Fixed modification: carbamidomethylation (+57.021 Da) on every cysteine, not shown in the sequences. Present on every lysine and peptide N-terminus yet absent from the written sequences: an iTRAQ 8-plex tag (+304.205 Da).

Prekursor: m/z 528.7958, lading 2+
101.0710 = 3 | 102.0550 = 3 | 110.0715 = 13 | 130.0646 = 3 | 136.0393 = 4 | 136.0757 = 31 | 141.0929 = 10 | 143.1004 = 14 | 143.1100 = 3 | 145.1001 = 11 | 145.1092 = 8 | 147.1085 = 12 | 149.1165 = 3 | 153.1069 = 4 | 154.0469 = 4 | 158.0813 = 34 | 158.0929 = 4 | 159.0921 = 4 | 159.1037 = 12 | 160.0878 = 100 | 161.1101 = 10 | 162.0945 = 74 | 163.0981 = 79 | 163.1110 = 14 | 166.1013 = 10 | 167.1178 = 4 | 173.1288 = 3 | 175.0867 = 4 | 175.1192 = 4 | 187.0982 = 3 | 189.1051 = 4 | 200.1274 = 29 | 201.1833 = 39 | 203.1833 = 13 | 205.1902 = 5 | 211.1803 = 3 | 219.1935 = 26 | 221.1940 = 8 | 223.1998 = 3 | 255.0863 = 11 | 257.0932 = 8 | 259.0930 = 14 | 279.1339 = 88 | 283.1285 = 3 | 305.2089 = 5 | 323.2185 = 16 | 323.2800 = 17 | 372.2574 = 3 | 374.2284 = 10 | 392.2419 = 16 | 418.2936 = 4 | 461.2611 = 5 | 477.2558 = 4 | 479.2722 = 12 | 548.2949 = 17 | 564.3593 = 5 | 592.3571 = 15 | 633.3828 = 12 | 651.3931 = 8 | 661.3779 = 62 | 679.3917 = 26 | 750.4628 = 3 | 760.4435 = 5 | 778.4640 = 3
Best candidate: SSLSVPY, 90%
Molecular formula: C41[13C]7H77N10[15N]O15
Theoretical neutral mass: 1055.5806 Da
Precursor mass error: -3.3 ppm
Intensity explained: 29%
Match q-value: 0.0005
From protein: Complement C3 (C3, P01024)
Organism: Homo sapiens
Measured neutral mass: 1055.577 Da
Ion assignments: 136.08 is imm(Y); 279.13 is y2; 305.21 is cleaved tag; 392.24 is b1; 461.26 is b2-H2O; 479.27 is b2; 564.36 is a3; 592.36 is b3; 651.39 is a4; 661.38 is b4-H2O; 679.39 is b4; 750.46 is a5; 760.44 is b5-H2O; 778.46 is b5

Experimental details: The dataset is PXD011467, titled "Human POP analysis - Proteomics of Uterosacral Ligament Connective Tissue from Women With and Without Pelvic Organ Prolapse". The sample is from Homo sapiens. Recorded for this sample: material: uterosacral ligament connective tissue. enzyme=trypsin. The spectra were recorded on Q Exactive.